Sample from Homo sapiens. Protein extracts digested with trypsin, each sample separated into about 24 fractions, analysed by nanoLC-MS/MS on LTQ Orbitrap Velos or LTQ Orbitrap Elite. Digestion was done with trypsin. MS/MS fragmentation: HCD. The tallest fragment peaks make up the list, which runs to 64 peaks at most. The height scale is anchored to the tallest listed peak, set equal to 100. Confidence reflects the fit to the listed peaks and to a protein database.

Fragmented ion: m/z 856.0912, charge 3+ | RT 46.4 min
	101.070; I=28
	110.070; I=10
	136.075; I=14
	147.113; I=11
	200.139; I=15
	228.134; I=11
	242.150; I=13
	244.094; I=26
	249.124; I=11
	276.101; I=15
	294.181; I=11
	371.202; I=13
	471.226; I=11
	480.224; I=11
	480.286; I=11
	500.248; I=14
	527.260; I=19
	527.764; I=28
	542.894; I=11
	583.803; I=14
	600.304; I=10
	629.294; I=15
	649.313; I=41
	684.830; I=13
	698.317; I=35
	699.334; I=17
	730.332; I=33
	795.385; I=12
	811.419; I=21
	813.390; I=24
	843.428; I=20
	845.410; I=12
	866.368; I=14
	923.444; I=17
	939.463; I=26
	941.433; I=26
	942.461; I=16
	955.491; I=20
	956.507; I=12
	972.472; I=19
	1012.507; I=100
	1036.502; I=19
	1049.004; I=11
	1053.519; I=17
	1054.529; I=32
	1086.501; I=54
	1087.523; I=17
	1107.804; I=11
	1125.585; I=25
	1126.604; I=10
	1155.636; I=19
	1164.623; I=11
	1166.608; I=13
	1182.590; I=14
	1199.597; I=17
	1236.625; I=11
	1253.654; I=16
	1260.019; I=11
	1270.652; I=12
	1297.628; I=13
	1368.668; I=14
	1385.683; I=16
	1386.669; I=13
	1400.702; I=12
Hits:
#1 NLHDFALQNLM(+15.99)QIGPQYSSVFK (prob. 99%)
Mods: oxidation on M11
Elemental formula: C116H176N30O34S
Monoisotopic mass: 2565.2686 Da
Precursor mass error: -6.6 ppm
Bonds covered: 15 of 21
Precursor neutral mass: 2565.252 Da
Stretches of unproven order: N1-L2, H3-D4, F5-A6, P15-S18
Interpreted peaks: {"Q immonium": 101.070, "H immonium": 110.070, "Y immonium": 136.075, "y1": 147.113, "a2": 200.139, "b2": 228.134, "y2": 294.181, "b4": 480.224, "y4": 480.286, "b9(2+)": 527.260, "b10(2+)": 583.803, "b6": 698.317, "b7": 811.419, "b8": 939.463, "y8": 955.491, "y9": 1012.507, "b9-17": 1036.502, "b9": 1053.519, "b19(2+)": 1087.523, "y10": 1125.585, "b10": 1166.608, "y11-17": 1236.625, "y11": 1253.654, "y12": 1400.702}